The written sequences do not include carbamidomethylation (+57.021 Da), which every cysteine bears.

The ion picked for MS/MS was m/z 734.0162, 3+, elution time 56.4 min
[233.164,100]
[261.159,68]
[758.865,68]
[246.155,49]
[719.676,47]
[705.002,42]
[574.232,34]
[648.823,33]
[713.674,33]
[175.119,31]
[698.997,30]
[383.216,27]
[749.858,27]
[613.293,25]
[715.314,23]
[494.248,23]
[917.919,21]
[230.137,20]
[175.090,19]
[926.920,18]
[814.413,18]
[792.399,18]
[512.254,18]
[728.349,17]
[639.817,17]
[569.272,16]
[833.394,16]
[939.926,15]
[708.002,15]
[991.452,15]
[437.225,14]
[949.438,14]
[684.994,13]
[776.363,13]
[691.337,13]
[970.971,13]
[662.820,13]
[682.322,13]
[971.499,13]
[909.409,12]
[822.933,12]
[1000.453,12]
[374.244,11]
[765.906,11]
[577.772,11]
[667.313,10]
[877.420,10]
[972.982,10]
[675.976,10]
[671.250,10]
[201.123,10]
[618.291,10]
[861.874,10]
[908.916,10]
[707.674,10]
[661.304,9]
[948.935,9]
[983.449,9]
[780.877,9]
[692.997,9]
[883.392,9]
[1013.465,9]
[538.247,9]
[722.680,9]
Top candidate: IFLENVIRDAVTYTEHAR + an iron(III) ion in place of three protons (+52.911 Da) (site open)
Probability: 90%
Interpreted peaks:
233.16 a2
261.16 b2
246.16 y2
175.12 y1
383.22 y3
494.25 y4-H2O
814.41 y14-NH3²⁺
512.25 y4
728.35 parent-NH3³⁺
776.36 y6
909.41 b15²⁺
822.93 y14²⁺
374.24 b3
765.91 y13²⁺
877.42 y7
1013.47 b17²⁺

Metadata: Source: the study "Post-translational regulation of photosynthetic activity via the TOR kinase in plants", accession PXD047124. In terms of species, the sample is from Nicotiana benthamiana. The sample: material: leaf; treatment: AZD-8055 (TOR inhibitor); dose: 10 µM. The sample was digested using trypsin. The measurements used Q Exactive as the mass spectrometer and HCD for fragmentation.